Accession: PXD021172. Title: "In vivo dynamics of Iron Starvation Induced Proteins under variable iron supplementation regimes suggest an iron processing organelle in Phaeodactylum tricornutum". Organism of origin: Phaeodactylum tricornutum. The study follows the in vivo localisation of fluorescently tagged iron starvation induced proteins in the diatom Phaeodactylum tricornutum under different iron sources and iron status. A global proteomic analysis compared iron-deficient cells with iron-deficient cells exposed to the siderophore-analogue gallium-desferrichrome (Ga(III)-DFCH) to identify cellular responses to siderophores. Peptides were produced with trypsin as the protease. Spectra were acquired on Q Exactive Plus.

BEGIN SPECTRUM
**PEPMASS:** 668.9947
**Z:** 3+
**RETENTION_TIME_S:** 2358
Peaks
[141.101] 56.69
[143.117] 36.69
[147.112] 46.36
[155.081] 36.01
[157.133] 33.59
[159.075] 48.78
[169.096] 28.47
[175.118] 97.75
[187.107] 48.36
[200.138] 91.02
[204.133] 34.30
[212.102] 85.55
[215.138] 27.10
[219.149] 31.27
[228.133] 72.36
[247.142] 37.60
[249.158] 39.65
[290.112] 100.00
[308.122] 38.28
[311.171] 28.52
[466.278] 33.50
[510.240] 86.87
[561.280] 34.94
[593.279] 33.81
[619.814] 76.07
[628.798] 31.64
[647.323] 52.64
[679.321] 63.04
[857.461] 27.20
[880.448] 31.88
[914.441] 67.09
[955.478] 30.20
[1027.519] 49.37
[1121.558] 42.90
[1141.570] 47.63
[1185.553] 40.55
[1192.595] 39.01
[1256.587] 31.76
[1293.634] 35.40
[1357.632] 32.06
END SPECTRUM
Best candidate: GSYLNITAGTM[Oxidation]EE[Carbamidomethyl]VYKR (confidence 0.20) / GSYLNITAGTM[Oxidation]E[Carbamidomethyl]EVYKR (confidence 0.20)
Measured neutral mass: 2003.962 Da
Ion assignments (top candidate): [(175.118, "y1"), (290.112, "b3-18"), (308.122, "b3"), (466.278, "y3"), (561.280, "y9-64(2+)"), (593.279, "y9(2+)"), (628.798, "y10(2+)"), (647.323, "y11-64(2+)"), (679.321, "y11(2+)"), (880.448, "y6"), (1121.558, "y9-64"), (1185.553, "y9"), (1192.595, "y10-64"), (1256.587, "y10"), (1293.634, "y11-64"), (1357.632, "y11")]